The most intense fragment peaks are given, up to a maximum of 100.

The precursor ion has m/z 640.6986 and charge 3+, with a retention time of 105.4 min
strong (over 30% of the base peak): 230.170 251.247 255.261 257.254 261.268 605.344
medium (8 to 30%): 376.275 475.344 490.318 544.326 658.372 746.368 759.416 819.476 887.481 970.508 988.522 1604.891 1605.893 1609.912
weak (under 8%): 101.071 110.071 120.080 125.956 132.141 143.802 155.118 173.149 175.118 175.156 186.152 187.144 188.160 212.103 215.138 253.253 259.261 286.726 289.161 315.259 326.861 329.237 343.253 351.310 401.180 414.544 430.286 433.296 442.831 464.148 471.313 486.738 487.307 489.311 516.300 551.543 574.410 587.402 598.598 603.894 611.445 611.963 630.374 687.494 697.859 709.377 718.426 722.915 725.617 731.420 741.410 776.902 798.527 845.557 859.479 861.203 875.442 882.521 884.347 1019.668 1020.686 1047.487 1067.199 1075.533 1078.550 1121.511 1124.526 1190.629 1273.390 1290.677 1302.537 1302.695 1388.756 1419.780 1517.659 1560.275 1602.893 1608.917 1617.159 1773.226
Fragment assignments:
* 376.275 = y1
* 433.296 = y2
* 490.318 = y3
* 605.344 = y4
* 718.426 = y5
* 819.476 = y6
* 329.237 = b1
* 430.286 = b2
* 487.307 = b3
* 544.326 = b4
* 658.372 = b5
* 759.416 = b6
* 887.481 = b7
* 988.522 = b8
* 741.410 = b6-H2O
* 970.508 = b8-H2O
* 630.374 = a5
* 731.420 = a6
* 859.479 = a7
* 401.180 = internal GNTQ
* 101.071 = imm(Q)
* 230.170 = cleaved tag
Proposed peptides:
1) (+229.16)-VTGGNTQTITIN(+0.98)GGK(+229.16) [99%]
Mods: a TMT 6/10/11-plex tag on the N-terminus, deamidation on N12 and a TMT 6/10/11-plex tag on K15
Calculated mass: 1919.0730 Da
Share of listed intensity explained: 28%
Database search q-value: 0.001
Precursor neutral mass: 1919.074 Da
Stretches of unproven order: none

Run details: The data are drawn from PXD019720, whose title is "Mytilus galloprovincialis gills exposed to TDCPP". The sample material stems from Mytilus galloprovincialis. The sample: run type: fraction series; material: gills; mixed conditions: control, solvent control (acetone) and TDCPP 10 µg/L at 7 and 28 days; extract: high pH reversed-phase peptide fraction; fraction: fraction 5. Protein digestion was performed with trypsin. Recorded on LTQ Orbitrap Elite.